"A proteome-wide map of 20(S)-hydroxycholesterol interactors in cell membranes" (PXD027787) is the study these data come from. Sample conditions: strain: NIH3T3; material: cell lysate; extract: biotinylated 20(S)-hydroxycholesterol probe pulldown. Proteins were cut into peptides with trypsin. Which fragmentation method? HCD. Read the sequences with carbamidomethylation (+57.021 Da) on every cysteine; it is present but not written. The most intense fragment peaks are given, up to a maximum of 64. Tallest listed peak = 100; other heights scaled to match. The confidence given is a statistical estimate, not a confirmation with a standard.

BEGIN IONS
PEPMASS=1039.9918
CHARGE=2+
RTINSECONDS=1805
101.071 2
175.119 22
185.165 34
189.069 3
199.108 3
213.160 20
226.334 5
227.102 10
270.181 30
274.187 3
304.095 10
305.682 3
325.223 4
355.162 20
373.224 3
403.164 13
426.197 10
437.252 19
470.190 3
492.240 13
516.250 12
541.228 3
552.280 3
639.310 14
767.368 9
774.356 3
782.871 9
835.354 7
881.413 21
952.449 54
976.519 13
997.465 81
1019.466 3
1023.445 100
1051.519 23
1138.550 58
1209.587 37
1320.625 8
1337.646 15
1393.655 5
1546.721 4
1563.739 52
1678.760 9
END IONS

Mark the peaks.
Imm-Q = 101.071, y1 = 175.119, a2 = 185.165, int. GM = 189.069, int. PE-28 = 199.108, b2 = 213.160, int. PE = 227.102, b3 = 270.181, y2 = 274.187, int. GMD = 304.095, int. PEQ = 355.162, int. VGMD = 403.164, int. PEQA = 426.197, y3 = 437.252, int. DPEQ = 470.190, b5 = 516.250, y4 = 552.280, y5 = 639.310, y6 = 767.368, y7 = 881.413, y8 = 952.449, y9 = 1051.519, y10 = 1138.550, y11 = 1209.587, y12-17 = 1320.625, y12 = 1337.646, y14-17 = 1546.721, y14 = 1563.739, y15 = 1678.760

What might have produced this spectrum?
LVGMDPEQASVANQSDYVR, 99%

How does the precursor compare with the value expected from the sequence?
The mass error is -2.3 ppm, as the calculated m/z is 1039.9942.

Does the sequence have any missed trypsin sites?
No site was missed.